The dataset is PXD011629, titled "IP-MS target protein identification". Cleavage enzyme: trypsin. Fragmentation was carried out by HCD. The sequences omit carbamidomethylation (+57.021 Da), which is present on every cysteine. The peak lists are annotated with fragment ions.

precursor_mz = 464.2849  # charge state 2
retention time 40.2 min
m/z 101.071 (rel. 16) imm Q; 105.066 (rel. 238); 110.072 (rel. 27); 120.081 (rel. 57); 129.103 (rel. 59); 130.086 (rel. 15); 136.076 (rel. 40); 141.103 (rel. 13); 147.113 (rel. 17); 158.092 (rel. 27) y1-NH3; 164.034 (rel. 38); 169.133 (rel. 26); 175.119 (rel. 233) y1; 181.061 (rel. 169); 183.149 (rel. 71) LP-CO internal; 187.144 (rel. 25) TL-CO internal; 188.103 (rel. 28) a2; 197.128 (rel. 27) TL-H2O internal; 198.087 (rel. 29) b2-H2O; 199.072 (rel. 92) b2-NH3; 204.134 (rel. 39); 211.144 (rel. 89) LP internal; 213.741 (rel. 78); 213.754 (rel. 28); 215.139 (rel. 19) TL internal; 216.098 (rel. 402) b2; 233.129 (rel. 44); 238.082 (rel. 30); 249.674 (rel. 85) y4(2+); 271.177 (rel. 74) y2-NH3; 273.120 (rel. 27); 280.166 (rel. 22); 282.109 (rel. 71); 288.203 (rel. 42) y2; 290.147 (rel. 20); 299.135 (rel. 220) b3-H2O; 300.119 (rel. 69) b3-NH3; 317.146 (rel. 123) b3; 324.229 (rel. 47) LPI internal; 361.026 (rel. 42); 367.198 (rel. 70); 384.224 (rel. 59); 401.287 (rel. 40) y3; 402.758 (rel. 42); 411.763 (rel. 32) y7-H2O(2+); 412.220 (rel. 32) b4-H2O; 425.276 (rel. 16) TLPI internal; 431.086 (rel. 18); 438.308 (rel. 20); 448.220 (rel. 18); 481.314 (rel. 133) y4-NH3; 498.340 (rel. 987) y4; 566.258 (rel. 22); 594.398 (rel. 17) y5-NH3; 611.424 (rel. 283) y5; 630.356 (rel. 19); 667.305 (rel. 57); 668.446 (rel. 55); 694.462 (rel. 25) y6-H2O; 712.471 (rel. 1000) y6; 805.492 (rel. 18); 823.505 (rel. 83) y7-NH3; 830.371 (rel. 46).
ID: SQTLPIIR
Posterior probability: 99%
Other possibilities: none close
Modifications: none | Chemical formula: C41H74N12O12 | Theoretical neutral mass: 926.5549 Da | Intensity explained: 74% | Backbone bonds with an ion: 6 of 7 | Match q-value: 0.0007 | Taxon: Homo sapiens | Observed mass: 926.555 Da | Stretches of unproven order: S1-Q2